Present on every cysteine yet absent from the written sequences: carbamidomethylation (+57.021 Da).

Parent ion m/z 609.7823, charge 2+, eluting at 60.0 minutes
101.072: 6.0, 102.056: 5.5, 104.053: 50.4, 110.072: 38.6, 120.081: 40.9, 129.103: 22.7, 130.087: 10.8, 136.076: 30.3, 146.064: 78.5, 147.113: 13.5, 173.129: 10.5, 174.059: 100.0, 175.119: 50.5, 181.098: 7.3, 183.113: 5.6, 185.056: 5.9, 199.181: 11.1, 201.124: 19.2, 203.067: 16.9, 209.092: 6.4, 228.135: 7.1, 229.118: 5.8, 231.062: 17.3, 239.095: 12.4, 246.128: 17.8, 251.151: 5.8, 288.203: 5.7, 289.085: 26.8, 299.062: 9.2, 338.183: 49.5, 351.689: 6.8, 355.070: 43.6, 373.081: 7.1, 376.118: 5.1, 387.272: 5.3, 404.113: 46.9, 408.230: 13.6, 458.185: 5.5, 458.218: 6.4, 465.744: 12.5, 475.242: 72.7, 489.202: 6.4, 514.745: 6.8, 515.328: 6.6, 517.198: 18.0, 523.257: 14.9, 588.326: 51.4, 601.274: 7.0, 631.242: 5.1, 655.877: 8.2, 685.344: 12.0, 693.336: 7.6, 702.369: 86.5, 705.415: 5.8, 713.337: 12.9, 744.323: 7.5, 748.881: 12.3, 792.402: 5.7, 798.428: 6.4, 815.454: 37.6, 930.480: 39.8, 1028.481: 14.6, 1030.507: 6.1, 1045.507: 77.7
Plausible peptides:
- (ac)-MDDLNLHYR: secure
Precursor error: +0.1 ppm; Intensity explained: 77%; Cleavages seen: 8 of 8; Protein: SPRY domain-containing protein 3 (SPRYD3, Q8NCJ5); Location: 15-23; Organism: Homo sapiens; Measured neutral mass: 1217.550 Da; Residues the ladder does not order: none
Explained peaks: 174.059 [b1] | 702.369 [y5] | 146.064 [a1] | 1045.507 [y8] | 475.242 [y3] | 588.326 [y4] | 175.119 [y1] | 104.053 [imm. M] | 338.183 [y2] | 404.113 [b3] | 930.480 [y7] | 110.072 [imm. H] | 815.454 [y6] | 136.076 [imm. Y] | 289.085 [b2] | 201.124 [int DL-CO] | 517.198 [b4] | 231.062 [int DD] | 203.067 [int DD-CO] | 523.257 [y8 2+] | 1028.481 [y8-NH3] | 408.230 [y6 2+] | 465.744 [y7 2+] | 685.344 [y5-NH3] | 744.323 [b6] | 228.135 [int LN] | 601.274 [precursor-NH3 2+] | 514.745 [y8-NH3 2+] | 351.689 [y5 2+] | 798.428 [y6-NH3] | 489.202 [a4] | 458.218 [y3-NH3] | 229.118 [int DL] | 251.151 [int LH] | 376.118 [a3] | 631.242 [b5]

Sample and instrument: Sampled organism(s): Homo sapiens. Experimental condition: material: kidney tissue; method: LC-MS/MS, Q Exactive HF. Digestion: trypsin. Fragmented using HCD.